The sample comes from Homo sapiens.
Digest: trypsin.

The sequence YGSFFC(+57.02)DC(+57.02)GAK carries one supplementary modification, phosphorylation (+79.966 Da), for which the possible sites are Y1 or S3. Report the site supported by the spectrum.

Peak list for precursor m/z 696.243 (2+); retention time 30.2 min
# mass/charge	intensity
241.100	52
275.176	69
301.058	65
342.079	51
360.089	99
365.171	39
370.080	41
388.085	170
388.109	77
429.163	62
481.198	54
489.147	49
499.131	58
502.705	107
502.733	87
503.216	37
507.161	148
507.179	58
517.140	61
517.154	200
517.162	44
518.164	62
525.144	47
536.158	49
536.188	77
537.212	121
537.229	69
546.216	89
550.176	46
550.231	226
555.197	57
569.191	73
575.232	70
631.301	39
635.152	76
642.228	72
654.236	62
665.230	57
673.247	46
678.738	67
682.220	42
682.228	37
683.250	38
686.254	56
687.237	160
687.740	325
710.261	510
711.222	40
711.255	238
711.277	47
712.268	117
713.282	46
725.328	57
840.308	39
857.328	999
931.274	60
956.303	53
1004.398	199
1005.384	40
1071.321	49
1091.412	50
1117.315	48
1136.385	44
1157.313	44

ion(s): b2 at 301.058, y9++ at 546.216 and y9 at 1091.412 | fits: Y1 | does not fit: S3. The peptide is Y(+79.97)GSFFC(+57.02)DC(+57.02)GAK, with the modification on Y1.

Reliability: high, 99%
Fragment matches: 857.328 y7 | 710.261 y6 | 687.740 precursor-NH3++ | 550.231 y5 | 517.154 b4-H2O | 1004.398 y8 | 388.085 b3 | 687.237 precursor-H2O++ | 537.212 y9-H2O++ | 502.705 y8++ | 360.089 a3 | 546.216 y9++ | 275.176 y3 | 301.058 b2 | 429.163 y7++ | 654.236 a5 | 1091.412 y9 | 1117.315 b8 | 370.080 b3-H2O | 840.308 y7-NH3 | 682.228 b5